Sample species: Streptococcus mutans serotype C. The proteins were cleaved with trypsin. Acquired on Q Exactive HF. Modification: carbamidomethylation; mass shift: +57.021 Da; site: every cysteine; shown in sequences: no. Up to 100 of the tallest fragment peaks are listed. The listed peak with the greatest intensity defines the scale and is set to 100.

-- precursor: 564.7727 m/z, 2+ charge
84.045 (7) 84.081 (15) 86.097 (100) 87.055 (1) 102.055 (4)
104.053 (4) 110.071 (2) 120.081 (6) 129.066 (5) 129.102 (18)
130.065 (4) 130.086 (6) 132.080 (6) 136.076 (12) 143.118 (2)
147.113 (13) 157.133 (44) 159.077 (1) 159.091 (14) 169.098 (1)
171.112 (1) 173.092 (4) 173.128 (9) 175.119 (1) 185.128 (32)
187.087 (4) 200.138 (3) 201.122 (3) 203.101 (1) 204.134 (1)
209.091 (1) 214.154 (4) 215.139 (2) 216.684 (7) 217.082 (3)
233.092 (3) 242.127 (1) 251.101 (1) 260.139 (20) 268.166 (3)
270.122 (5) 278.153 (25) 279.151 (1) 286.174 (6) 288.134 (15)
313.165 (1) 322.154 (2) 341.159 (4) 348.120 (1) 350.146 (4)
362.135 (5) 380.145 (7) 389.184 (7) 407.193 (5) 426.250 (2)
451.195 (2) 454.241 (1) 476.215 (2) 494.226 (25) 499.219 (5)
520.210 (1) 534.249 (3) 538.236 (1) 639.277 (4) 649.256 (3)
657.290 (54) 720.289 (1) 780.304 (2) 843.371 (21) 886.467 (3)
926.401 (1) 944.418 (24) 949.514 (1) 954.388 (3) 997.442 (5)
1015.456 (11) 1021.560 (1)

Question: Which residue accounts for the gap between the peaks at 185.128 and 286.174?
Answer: Between the peaks lies a gap of 101.046, matching threonine (T), for which the residue mass is 101.048.

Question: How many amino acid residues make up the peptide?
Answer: Its length is 9 residues.

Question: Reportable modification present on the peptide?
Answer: No.

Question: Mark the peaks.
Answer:
- 147.113: y1 +K
- 278.153: y2 +M
- 407.193: y3 +E
- 494.226: y4 +S
- 657.290: y5 +Y
- 843.371: y6 +W
- 944.418: y7 +T
- 1015.456: y8 +A
- 185.128: b2 +LA
- 286.174: b3 +T
- 129.102: y1-H2O
- 130.086: y1-NH3
- 389.184: y3-H2O
- 476.215: y4-H2O
- 639.277: y5-H2O
- 926.401: y7-H2O
- 997.442: y8-H2O
- 268.166: b3-H2O
- 454.241: b4-H2O
- 157.133: a2
- 173.092: int AT
- 217.082: int SE
- 233.092: int YS-H2O
- 251.101: int YS
- 260.139: int TW-CO
- 270.122: int TW-H2O
- 288.134: int TW
- 348.120: int SEM
- 362.135: int YSE-H2O
- 380.145: int YSE
- 451.195: int TWY
- 84.045: imm E-H2O
- 84.081: imm K-NH3
- 86.097: imm L/I
- 102.055: imm E
- 104.053: imm M
- 136.076: imm Y
- 159.091: imm W

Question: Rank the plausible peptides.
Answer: LATWYSEMK
Reliability: very strong, 99%

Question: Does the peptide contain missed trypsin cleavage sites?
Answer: Count: 0.

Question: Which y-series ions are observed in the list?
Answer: y1, y2, y3, y4, y5, y6, y7 and y8.

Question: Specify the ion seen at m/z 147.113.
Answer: m/z 147.113: y1, the last residue (K), charge 1+.